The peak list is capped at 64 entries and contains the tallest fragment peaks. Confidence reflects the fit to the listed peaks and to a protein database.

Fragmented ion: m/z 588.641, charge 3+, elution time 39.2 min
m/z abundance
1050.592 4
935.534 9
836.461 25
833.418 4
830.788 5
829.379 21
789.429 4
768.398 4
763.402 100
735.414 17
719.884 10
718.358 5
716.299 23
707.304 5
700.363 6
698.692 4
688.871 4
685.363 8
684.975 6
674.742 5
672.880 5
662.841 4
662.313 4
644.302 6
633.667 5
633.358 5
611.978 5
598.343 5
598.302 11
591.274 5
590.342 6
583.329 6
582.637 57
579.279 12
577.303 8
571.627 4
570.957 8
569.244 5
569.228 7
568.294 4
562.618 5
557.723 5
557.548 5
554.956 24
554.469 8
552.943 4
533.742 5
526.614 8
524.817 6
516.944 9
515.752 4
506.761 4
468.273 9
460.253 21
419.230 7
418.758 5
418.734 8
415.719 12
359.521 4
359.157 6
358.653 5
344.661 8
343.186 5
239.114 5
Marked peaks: 460.253 -> y4, 735.414 -> y6 +FK, 836.461 -> y7 +T, 418.734 -> y7++, 935.534 -> y8 +V, 468.273 -> y8++, 524.817 -> y9++ +L, 598.343 -> y10++ +F, 719.884 -> y12++ +DQ, 763.402 -> y13++ +S, 554.956 -> y14+++ +H, 239.114 -> b2 +TH, 569.228 -> b5 +SDQ, 716.299 -> b6 +F, 358.653 -> b6++, 829.379 -> b7 +L, 582.637 -> prec-H2O+++
Peptide matches:
1. THSDQFLVTFKEVGR | 99%
Modified residues: none; Formula: C79H122N22O24; Bond coverage: 9 of 14; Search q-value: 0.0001; Taxon: Bos taurus; Observed mass: 1762.901 Da; Order taken from the database: D4-Q5, F10-K11, E12-R15

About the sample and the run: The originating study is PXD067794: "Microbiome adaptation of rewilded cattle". The sample was prepared from Bos taurus. Microbial cells washed off faeces with tert-butanol/Tween buffer, bead-beaten in SDS lysis buffer, cleaned by SDS-PAGE, in-gel trypsin digestion; nano-LC-MS/MS on a timsTOF Pro. Conditions of this sample: material: feces; setting: rewilded free-ranging herd, forest and coastal foraging; extract: microbial cell protein, in-gel tryptic digest. Digestion of the proteins employed trypsin. The experiment used timsTOF Pro as its mass spectrometer.